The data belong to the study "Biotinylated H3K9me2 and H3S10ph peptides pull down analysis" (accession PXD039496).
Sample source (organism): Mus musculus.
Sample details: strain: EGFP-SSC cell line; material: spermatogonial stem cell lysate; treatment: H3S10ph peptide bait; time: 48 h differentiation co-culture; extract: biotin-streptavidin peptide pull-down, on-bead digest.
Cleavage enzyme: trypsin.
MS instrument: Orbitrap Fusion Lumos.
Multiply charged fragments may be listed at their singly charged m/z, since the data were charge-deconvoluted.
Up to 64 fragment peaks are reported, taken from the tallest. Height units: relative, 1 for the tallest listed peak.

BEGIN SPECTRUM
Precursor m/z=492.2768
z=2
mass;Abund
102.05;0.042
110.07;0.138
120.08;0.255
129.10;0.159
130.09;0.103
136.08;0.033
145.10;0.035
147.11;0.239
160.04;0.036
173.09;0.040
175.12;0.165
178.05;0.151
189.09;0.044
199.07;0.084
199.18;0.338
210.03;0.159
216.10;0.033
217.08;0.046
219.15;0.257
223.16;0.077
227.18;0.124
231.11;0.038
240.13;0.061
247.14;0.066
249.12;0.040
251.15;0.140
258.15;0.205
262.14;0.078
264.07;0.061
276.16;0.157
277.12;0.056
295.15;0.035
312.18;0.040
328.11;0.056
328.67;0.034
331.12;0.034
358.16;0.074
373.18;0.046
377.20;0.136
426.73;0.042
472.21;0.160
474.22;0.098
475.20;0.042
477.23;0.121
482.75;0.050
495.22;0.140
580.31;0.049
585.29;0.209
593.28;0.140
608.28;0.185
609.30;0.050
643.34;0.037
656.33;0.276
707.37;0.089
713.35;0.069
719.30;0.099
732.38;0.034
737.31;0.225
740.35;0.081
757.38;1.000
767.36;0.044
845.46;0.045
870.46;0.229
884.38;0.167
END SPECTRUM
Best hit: ILTALC[+57.0215]HR, 0.99
Modifications: carbamidomethylation on C6; Calculated monoisotopic mass: 982.5382 Da; Share of listed intensity explained: 38%; Cleavages seen: 7 of 7; Observed mass: 982.539 Da
Assignments:
| m/z | ion |
|---|---|
| 175.12 | y1 |
| 312.18 | y2 |
| 472.21 | y3 |
| 585.29 | y4 |
| 656.33 | y5 |
| 328.67 | y5++ |
| 757.38 | y6 |
| 870.46 | y7 |
| 227.18 | b2 |
| 295.15 | y2-NH3 |
| 740.35 | y6-NH3 |
| 426.73 | y7-H2O++ |
| 199.18 | a2 |
| 110.07 | H immonium |